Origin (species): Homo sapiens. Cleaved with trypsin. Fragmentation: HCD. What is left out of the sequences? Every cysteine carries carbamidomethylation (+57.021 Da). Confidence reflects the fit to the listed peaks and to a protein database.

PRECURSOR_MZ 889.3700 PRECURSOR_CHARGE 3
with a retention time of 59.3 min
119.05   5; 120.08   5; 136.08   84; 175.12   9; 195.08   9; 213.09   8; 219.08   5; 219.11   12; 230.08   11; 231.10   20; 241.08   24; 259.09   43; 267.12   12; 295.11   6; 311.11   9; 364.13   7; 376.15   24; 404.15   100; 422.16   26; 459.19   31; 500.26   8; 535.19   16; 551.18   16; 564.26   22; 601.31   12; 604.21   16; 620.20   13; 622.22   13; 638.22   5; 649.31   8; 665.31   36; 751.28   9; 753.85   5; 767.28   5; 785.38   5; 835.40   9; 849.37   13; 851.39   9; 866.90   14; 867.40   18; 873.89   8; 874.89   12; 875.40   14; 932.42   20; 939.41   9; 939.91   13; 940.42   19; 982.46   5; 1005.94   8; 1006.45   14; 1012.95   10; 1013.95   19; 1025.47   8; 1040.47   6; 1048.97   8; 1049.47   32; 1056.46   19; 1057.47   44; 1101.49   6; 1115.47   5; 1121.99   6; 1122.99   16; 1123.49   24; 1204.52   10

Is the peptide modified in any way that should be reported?
Yes, namely oxidation on M18.

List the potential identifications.
EEYMSFMNQFLEHEWTNM(ox)QR (0.90)

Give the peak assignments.
175.12 [y1], 564.26 [y4], 665.31 [y5], 851.39 [y6], 753.85 [y11++], 874.89 [y13++], 940.42 [y14++], 1013.95 [y15++], 1057.47 [y16++], 1122.99 [y17++], 1204.52 [y18++], 259.09 [b2], 422.16 [b3], 500.26 [y4-CH4SO], 601.31 [y5-CH4SO], 1025.47 [y16-CH4SO++], 241.08 [b2-H2O], 404.15 [b3-H2O], 535.19 [b4-H2O], 622.22 [b5-H2O], 231.10 [a2], 219.08 [internal MS], 267.12 [internal YM-CO], 295.11 [internal YM], 120.08 [immonium F], 136.08 [immonium Y], 875.40 [y13++ iso1], 1123.49 [y17++ iso1]